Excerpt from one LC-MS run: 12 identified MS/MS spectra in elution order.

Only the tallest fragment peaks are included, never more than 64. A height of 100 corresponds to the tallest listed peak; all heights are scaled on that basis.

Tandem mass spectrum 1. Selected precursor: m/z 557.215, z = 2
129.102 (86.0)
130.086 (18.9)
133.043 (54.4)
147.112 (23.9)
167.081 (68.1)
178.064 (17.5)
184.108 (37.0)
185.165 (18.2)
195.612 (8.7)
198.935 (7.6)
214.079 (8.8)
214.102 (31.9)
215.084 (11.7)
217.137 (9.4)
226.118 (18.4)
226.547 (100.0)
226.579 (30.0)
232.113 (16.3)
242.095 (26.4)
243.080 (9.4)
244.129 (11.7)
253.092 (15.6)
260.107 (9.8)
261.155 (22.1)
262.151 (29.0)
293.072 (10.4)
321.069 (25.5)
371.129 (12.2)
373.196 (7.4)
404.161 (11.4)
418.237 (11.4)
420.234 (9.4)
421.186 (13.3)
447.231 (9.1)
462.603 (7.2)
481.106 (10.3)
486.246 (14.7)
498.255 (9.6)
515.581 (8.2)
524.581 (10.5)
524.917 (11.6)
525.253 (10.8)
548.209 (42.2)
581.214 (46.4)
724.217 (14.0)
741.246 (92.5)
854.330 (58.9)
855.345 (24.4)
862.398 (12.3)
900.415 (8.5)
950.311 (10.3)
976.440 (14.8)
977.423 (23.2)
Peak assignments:
147.11	y1
261.16	y2
421.19	y3
581.21	y4
741.25	y5
371.13	y5++
854.33	y6
260.11	b2
129.10	y1-H2O
130.09	y1-NH3
244.13	y2-NH3
404.16	y3-NH3
724.22	y5-NH3
242.10	b2-H2O
243.08	b2-NH3
232.11	a2
548.21	prec-H2O++
133.04	imm C(cam)
Best match: QMIC[+57.0215]C[+57.0215]C[+57.0215]NK
Reliability: 0.90
PTMs: carbamidomethylation on C4, carbamidomethylation on C5 and carbamidomethylation on C6; Monoisotopic mass: 1112.4235 Da; Cleavages seen: 6 of 7

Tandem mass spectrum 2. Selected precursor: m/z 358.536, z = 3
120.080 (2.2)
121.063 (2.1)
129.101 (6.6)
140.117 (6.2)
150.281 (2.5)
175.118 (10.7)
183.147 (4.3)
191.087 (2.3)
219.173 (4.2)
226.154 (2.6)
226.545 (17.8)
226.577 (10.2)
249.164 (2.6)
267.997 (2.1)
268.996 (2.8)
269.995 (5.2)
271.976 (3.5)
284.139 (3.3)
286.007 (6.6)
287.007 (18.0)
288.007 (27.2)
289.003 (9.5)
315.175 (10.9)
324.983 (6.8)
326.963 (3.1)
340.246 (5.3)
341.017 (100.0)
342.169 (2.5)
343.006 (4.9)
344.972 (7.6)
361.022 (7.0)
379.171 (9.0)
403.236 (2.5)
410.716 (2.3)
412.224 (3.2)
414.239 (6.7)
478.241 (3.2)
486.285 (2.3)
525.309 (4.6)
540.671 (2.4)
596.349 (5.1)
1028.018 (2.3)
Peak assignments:
175.12	y1
379.17	y3
478.24	y4
226.15	b2
412.22	b3
525.31	b4
596.35	b5
315.18	y3-CH4SO
414.24	y4-CH4SO
Best match: KPWIAVGM[+15.9949]R
Reliability: 0.90
PTMs: oxidation on M8; Monoisotopic mass: 1072.5852 Da; Cleavages seen: 6 of 8; From protein: Delta(24)-sterol reductase (DIM, Q39085); Residues: 90-98; Protein's organism: Arabidopsis thaliana

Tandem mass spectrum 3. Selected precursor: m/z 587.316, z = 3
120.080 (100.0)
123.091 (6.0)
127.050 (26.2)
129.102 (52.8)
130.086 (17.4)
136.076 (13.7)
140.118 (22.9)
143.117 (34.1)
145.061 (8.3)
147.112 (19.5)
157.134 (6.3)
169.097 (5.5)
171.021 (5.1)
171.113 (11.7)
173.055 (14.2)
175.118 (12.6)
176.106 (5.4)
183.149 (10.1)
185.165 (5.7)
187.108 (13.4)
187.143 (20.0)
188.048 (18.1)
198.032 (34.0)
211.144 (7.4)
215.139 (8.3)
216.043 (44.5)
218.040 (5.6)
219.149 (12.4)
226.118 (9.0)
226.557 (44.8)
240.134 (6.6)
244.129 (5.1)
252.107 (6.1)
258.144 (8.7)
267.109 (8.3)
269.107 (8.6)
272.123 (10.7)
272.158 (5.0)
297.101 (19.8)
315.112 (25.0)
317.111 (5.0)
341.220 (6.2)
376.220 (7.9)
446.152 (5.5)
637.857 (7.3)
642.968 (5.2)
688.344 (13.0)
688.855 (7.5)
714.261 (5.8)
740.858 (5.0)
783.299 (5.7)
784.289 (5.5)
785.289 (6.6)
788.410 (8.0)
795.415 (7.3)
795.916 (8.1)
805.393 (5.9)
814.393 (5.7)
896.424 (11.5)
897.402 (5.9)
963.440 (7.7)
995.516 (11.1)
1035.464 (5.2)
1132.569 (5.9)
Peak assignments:
175.12	y1
995.52	y8
1132.57	y9
688.34	y12++
795.42	y14++
171.11	b2
272.16	b3
143.12	a2
136.08	imm Y
795.92	y14++ isotope
Best match: GITIATAHVEYETAKR
Reliability: 0.90
PTMs: none; Monoisotopic mass: 1758.9264 Da; Cleavages seen: 6 of 15

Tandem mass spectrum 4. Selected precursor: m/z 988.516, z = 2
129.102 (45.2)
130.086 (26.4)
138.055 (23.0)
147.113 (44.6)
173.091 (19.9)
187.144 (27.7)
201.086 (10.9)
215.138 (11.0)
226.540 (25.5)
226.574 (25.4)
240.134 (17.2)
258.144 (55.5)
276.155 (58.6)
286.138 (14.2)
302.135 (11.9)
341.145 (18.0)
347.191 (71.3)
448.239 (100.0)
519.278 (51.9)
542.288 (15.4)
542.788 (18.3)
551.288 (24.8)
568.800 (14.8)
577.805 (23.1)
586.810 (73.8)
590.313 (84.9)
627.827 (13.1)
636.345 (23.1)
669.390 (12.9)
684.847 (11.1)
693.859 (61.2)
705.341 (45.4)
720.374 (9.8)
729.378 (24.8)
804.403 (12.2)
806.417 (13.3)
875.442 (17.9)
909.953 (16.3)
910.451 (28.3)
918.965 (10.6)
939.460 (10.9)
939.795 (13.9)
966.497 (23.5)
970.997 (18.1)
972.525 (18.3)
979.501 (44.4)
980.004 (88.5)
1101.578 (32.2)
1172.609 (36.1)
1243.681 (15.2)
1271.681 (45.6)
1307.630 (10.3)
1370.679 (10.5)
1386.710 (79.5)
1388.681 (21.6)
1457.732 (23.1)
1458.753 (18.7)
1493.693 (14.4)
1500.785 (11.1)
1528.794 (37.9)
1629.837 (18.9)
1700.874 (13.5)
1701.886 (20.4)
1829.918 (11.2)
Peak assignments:
147.11	y1
276.16	y2
590.31	y5
705.34	y6
804.40	y7
875.44	y8
1500.79	y14
1101.58	b10
551.29	b10++
1172.61	b11
586.81	b11++
1271.68	b12
636.35	b12++
1386.71	b13
693.86	b13++
1700.87	b16
1829.92	b17
129.10	y1-H2O
130.09	y1-NH3
258.14	y2-H2O
1370.68	y13-NH3
806.42	y15-NH3++
542.29	b10-H2O++
542.79	b10-NH3++
577.81	b11-H2O++
627.83	b12-NH3++
684.85	b13-H2O++
979.50	prec-H2O++
980.00	prec-NH3++
173.09	internal AE-CO
201.09	internal AE
286.14	internal AVD
1701.89	b16 isotope
Best match: AFEKIAENVVAVDGEKEK
Reliability: 0.90
PTMs: none; Monoisotopic mass: 1975.0262 Da; Cleavages seen: 7 of 17

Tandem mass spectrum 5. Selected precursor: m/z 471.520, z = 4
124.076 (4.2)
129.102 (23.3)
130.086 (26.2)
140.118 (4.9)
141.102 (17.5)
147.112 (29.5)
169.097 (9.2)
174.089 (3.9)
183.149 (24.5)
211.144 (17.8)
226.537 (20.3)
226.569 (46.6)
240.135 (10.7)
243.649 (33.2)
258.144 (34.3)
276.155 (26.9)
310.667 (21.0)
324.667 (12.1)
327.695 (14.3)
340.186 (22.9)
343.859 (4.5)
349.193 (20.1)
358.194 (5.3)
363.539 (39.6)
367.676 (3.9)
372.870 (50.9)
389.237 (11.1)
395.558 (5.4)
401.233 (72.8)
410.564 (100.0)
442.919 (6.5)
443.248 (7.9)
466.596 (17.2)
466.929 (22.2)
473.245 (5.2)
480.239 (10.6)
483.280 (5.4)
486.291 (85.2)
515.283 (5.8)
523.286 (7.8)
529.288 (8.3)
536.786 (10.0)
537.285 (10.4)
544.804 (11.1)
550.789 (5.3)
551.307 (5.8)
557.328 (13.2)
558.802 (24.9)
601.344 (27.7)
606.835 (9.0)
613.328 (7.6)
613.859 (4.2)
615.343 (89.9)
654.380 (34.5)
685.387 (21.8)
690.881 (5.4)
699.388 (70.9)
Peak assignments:
147.11	y1
276.16	y2
389.24	y3
486.29	y4
243.65	y4++
685.39	y6
523.29	y9++
129.10	y1-H2O
130.09	y1-NH3
258.14	y2-H2O
340.19	internal PLE
Best match: TLLLPSVNVFNAQPLEK
Reliability: 0.90
PTMs: none; Monoisotopic mass: 1882.0564 Da; Cleavages seen: 6 of 16

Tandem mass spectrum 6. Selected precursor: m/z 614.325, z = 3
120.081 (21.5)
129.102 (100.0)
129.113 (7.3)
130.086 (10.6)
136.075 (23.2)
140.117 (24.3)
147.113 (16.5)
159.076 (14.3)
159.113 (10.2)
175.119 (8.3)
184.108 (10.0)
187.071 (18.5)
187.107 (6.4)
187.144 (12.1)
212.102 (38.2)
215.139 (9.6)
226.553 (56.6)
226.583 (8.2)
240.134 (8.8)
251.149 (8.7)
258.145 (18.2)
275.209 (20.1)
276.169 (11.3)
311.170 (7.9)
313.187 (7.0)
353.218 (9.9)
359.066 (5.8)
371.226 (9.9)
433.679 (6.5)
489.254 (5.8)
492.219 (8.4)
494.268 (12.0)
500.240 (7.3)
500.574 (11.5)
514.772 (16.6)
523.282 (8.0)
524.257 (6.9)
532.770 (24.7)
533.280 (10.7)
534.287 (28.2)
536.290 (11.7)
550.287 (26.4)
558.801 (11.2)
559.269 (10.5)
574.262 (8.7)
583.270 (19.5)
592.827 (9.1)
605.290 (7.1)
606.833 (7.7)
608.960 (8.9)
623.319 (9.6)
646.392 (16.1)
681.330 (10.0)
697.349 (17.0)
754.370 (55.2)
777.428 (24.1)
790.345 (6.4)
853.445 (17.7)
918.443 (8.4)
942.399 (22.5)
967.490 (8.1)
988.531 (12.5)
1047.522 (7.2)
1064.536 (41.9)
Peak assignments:
147.11	y1
275.21	y2
534.29	y5
697.35	y6
754.37	y7
853.45	y8
967.49	y9
1064.54	y10
532.77	y10++
276.17	b2
646.39	b6
777.43	b7
988.53	b9
129.10	y1-H2O
130.09	y1-NH3
187.11	y3-NH3++
1047.52	y10-NH3
524.26	y10-NH3++
240.13	internal GVT-H2O
258.15	internal GVT
311.17	internal PNV
371.23	internal GVTL
120.08	imm F
136.08	imm Y
Best match: FKGVTLMPNVGYGSDKK
Reliability: 0.99
PTMs: none; Monoisotopic mass: 1839.9553 Da; Cleavages seen: 10 of 16

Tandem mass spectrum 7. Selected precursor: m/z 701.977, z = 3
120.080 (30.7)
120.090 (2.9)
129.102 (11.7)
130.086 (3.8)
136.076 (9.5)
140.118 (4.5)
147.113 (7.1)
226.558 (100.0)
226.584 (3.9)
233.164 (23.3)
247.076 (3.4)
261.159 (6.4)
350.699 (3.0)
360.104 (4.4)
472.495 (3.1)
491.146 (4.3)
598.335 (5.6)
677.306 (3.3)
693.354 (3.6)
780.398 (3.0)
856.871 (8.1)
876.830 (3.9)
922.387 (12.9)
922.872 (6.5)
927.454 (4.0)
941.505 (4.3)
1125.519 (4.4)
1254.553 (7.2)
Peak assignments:
147.11	y1
1125.52	y10
1254.55	y11
677.31	y12++
856.87	y15++
922.39	y16++
261.16	b2
129.10	y1-H2O
130.09	y1-NH3
233.16	a2
360.10	internal DED
491.15	internal MDED
120.08	imm F
Best match: LFMDEDVETDKDEASTMK
Reliability: 0.90
PTMs: none; Monoisotopic mass: 2102.9024 Da; Cleavages seen: 6 of 17

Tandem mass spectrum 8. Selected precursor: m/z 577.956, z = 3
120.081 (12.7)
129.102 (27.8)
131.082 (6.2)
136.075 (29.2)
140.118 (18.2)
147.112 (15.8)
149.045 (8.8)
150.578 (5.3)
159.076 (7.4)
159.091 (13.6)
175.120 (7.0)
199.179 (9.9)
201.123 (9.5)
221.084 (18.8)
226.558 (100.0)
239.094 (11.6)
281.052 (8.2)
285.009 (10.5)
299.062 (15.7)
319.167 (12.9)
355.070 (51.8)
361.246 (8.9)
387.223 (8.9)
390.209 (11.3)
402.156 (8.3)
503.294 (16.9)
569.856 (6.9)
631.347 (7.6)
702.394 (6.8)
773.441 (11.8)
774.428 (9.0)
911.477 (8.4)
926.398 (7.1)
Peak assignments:
175.12	y1
390.21	y3
503.29	y4
631.35	y5
702.39	y6
773.44	y7
387.22	y7++
159.08	b2
131.08	a2
Best match: ASPTDGLSTEAAQLSQR
Reliability: 0.90
PTMs: none; Monoisotopic mass: 1730.8435 Da; Cleavages seen: 7 of 16

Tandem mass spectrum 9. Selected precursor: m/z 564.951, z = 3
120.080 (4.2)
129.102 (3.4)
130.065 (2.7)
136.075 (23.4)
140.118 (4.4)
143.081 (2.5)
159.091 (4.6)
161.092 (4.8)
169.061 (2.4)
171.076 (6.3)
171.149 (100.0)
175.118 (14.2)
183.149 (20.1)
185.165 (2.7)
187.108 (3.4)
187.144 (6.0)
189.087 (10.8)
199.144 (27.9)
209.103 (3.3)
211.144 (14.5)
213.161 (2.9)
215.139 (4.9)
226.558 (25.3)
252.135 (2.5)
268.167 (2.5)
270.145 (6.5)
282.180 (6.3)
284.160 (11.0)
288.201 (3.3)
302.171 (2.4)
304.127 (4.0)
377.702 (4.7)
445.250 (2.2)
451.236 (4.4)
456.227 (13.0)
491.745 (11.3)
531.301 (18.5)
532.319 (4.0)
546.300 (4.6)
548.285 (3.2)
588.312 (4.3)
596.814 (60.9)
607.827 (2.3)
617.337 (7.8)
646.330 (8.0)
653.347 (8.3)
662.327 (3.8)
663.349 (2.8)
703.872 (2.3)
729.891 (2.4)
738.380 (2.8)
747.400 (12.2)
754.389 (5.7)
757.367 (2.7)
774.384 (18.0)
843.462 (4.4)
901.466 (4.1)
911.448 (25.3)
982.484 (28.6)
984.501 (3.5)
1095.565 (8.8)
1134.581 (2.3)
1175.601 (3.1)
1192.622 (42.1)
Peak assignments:
175.12	y1
445.25	y5
546.30	y6
617.34	y7
754.39	y8
377.70	y8++
901.47	y9
451.24	y9++
607.83	y12++
663.35	y13-H2O++
169.06	b2-H2O
120.08	imm F
136.08	imm Y
Best match: EGYETLVFHATGVGGR
Reliability: 0.90
PTMs: none; Monoisotopic mass: 1691.8267 Da; Cleavages seen: 7 of 15

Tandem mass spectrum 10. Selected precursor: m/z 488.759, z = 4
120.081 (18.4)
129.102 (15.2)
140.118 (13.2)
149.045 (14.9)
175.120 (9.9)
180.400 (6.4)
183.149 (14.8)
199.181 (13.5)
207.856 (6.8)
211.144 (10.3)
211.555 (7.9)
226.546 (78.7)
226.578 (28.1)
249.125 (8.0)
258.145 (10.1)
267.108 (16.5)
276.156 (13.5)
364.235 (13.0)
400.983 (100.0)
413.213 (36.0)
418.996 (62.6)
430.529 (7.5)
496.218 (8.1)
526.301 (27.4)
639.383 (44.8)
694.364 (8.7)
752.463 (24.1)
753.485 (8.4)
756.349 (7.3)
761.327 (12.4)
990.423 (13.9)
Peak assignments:
276.16	y2
413.21	y3
526.30	y4
639.38	y5
752.46	y6
990.42	b8
129.10	y1-H2O
258.15	y2-H2O
364.24	internal LIH
Best match: TQKC[+57.0215]ELDDPLILIHEK
Reliability: 0.90
PTMs: carbamidomethylation on C4; Monoisotopic mass: 1951.0085 Da; Cleavages seen: 6 of 15

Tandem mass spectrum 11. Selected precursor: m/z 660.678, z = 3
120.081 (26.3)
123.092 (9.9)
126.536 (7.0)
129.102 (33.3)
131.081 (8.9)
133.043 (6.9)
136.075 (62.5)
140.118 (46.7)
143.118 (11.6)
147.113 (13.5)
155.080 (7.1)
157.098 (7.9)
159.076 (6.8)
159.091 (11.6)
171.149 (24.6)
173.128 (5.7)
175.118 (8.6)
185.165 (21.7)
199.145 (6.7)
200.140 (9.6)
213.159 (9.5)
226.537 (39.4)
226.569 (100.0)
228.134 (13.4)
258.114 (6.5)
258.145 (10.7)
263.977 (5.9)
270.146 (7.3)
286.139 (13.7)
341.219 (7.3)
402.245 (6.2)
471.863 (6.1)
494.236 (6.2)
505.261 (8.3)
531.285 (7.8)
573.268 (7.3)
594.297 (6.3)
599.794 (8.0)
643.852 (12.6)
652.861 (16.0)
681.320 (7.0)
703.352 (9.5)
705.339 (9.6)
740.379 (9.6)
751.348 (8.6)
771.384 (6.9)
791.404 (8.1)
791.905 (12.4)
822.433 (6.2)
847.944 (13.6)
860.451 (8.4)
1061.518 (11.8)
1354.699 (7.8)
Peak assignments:
175.12	y1
402.25	y3
531.29	y4
860.45	y7
1061.52	y9
599.79	y10++
791.40	y14++
847.94	y15++
286.14	b3
159.08	a2
258.15	a3
791.91	y14++ isotope
Best match: ADVLNIVGHNSSLEEQVR
Reliability: 0.90
PTMs: none; Monoisotopic mass: 1979.0072 Da; Cleavages seen: 8 of 17

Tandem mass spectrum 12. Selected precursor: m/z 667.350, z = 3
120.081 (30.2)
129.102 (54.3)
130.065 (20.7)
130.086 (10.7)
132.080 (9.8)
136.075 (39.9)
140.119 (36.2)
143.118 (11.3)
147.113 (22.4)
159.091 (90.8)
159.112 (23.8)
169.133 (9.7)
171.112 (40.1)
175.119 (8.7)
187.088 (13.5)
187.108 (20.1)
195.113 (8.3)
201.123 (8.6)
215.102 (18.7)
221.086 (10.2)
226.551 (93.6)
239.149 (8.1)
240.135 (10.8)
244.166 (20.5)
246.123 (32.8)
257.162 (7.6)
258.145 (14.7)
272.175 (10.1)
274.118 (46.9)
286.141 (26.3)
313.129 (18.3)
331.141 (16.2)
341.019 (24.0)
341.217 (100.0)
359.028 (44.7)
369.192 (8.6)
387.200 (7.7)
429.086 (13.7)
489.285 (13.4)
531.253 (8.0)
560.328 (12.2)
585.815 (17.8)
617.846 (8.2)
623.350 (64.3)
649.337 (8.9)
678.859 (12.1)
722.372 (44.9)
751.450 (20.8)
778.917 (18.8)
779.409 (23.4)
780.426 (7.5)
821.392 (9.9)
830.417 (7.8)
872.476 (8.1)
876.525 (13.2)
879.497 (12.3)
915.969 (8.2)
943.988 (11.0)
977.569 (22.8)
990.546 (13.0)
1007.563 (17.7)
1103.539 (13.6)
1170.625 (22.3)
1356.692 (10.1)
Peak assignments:
175.12	y1
272.18	y2
1170.63	y9
585.82	y9++
1356.69	y10
678.86	y10++
943.99	y15++
341.22	b3
830.42	b7
821.39	y13-H2O++
369.19	internal PDR
159.09	imm W
Best match: IINGVM[+15.9949]WM[+15.9949]PDRNRLPR
Reliability: 0.90
PTMs: oxidation on M6 and oxidation on M8; Monoisotopic mass: 1999.0244 Da; Cleavages seen: 6 of 15

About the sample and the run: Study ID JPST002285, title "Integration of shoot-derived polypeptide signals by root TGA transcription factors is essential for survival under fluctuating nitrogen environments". The sample was obtained from Arabidopsis thaliana. The study asks how root TGA1 and TGA4 transcription factors integrate shoot-derived nitrogen deficiency signals (CEPD1, CEPD2, CEPDL2) and sufficiency signals (GrxS1-S8) to regulate high-affinity nitrate uptake in Arabidopsis. Protein cleavage by trypsin. Recorded with HCD fragmentation (instrument: Orbitrap Exploris 480).